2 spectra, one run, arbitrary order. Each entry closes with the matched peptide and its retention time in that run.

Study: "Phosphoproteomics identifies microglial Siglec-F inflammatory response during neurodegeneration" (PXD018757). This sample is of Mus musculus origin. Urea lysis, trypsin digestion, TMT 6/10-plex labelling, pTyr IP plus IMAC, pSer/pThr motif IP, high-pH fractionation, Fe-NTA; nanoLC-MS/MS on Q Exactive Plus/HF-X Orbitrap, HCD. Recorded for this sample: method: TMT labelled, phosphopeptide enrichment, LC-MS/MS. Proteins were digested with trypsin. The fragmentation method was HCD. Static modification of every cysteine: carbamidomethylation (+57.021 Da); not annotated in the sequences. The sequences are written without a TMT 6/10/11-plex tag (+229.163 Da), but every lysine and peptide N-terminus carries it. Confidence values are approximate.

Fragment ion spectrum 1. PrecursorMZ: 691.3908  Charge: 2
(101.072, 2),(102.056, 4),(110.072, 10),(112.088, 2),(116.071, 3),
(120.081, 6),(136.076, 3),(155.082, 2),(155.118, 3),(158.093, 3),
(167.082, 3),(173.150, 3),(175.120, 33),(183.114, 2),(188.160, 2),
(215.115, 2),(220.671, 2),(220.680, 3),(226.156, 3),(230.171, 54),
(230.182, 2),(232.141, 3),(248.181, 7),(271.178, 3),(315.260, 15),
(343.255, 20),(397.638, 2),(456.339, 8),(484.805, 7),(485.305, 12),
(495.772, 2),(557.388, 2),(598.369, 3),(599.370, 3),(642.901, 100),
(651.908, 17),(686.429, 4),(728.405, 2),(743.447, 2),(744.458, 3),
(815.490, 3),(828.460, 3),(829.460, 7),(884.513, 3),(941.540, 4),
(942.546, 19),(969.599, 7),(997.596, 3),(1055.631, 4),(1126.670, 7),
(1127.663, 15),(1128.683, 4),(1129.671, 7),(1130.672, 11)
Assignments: 175.120 = y1; 343.255 = b1; 456.339 = b2; 557.388 = b3; 686.429 = b4; 743.447 = b5; 158.093 = y1-NH3; 271.178 = y2-NH3; 598.369 = y6-H3PO4; 828.460 = y8-H3PO4; 941.540 = y9-H3PO4; 315.260 = a1; 102.056 = Imm-E; 112.088 = Imm-R-NH3; 230.171 = cleaved tag
Rank 1: IITEGAS(ph)ILR
Assignment confidence: very high
Recorded at 106.1 min

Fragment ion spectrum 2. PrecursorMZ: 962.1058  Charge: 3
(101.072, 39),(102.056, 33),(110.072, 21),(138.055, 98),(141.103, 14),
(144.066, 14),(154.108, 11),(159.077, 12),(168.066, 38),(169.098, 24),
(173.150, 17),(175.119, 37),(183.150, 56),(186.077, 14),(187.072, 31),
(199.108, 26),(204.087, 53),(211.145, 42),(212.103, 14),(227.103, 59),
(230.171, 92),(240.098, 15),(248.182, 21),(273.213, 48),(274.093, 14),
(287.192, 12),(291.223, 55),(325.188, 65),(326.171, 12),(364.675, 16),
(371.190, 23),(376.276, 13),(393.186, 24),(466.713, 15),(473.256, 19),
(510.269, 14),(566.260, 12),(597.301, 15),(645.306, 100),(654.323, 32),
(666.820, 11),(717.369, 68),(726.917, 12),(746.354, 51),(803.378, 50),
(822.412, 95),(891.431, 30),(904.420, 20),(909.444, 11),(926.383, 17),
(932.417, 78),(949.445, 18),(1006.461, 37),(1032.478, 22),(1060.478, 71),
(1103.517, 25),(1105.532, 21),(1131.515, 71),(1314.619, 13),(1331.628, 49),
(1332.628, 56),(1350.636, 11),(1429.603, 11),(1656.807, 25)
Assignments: 175.119 = y1; 510.269 = y4; 597.301 = y5; 654.323 = y6; 822.412 = y8; 1429.603 = y13; 287.192 = b1; 473.256 = b3; 645.306 = b5; 746.354 = b6; 803.378 = b7; 932.417 = b8; 1060.478 = b9; 1131.515 = b10; 891.431 = y9-H3PO4; 1006.461 = y10-H3PO4; 1105.532 = y11-H3PO4; 1331.628 = y13-H3PO4; 904.420 = a8; 1032.478 = a9; 1103.517 = a10; 325.188 = int. PLN; 326.171 = int. PEV; 101.072 = Imm-Q; 102.056 = Imm-E; 230.171 = cleaved tag; 1332.628 = y13-H3PO4 M+1
Rank 1: GGEGDTGEQAPLNPEVDS(ph)PAGSATYR
Assignment confidence: very high
Recorded at 76.3 min